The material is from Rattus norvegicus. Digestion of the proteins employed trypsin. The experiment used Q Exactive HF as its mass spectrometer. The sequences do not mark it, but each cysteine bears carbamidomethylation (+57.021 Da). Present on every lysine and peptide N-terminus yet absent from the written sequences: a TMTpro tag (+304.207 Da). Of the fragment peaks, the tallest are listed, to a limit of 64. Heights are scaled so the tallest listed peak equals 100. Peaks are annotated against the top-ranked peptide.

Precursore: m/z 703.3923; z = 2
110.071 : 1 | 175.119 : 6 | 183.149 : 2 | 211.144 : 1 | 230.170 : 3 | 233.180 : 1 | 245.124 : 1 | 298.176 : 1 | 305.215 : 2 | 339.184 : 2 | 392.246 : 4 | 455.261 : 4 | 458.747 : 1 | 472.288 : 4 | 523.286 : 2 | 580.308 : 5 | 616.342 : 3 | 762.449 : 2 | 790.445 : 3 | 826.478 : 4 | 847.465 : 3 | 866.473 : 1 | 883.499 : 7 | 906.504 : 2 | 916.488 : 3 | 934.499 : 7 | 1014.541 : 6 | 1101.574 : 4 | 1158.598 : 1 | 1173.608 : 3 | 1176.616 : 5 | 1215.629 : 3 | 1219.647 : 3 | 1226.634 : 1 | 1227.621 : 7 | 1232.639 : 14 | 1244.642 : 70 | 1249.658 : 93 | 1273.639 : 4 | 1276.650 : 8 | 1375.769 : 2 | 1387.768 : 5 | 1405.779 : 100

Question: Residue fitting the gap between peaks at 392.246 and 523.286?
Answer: A gap of 131.040 fits methionine (M), residue mass 131.040.

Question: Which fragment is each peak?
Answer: 175.119 y1, 245.124 y2-NH3, 305.215 intact tag, 392.246 b1, 455.261 y4-NH3, 472.288 y4, 523.286 b2, 580.308 b3, 616.342 y6, 762.449 a5, 790.445 b5, 826.478 y8, 847.465 b6, 866.473 y9-NH3, 883.499 y9, 906.504 a7, 916.488 b7-H2O, 934.499 b7, 1014.541 y10, 1405.779 precursor

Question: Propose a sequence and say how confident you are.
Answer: SMGPLGSPLSR, probability 0.99

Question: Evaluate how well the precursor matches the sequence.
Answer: Error in ppm: -1.4 (calculated m/z 703.3933).

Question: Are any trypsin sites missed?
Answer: No missed sites.

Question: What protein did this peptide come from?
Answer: Phosphoenolpyruvate carboxykinase [GTP], mitochondrial (Pck2, F1LQJ7), residues 190 to 200 (other genes whose proteins hold it: 1).